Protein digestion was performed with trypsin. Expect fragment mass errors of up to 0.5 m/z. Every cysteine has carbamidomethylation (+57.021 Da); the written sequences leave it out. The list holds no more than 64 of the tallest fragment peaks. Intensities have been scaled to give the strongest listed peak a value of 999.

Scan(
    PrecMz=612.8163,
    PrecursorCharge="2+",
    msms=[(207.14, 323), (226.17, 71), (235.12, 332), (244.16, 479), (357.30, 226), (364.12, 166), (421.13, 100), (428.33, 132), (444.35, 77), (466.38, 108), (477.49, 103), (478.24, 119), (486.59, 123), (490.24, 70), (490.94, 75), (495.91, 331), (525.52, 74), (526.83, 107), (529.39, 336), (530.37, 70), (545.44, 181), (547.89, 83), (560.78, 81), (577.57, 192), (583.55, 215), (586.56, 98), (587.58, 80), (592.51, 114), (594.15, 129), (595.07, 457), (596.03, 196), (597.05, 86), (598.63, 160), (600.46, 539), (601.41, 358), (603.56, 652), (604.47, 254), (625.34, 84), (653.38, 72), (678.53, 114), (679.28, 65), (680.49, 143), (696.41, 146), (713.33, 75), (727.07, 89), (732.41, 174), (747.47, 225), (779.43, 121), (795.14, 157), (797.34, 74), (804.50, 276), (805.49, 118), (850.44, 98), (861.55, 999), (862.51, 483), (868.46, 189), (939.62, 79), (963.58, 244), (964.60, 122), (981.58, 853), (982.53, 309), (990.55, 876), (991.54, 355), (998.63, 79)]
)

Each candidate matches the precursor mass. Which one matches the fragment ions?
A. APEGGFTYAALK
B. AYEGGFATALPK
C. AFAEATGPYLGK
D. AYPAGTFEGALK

AYEGGFATALPK, labeled B. How many b and y ions match? 1 for A, 20 for B, 2 for C and 5 for D.

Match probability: 0.99
Fragment matches:
244.16	y2
357.30	y3
428.33	y4
529.39	y5
600.46	y6
747.47	y7
804.50	y8
861.55	y9
990.55	y10
495.91	y10^2+
577.57	y11^2+
235.12	b2
364.12	b3
421.13	b4
478.24	b5
625.34	b6
696.41	b7
797.34	b8
868.46	b9
981.58	b10
226.17	y2-H2O
779.43	b8-H2O
850.44	b9-H2O
963.58	b10-H2O
207.14	a2
603.56	precursor-H2O^2+
530.37	y5 isotope
805.49	y8 isotope
862.51	y9 isotope
964.60	b10-H2O isotope
982.53	b10 isotope
991.54	y10 isotope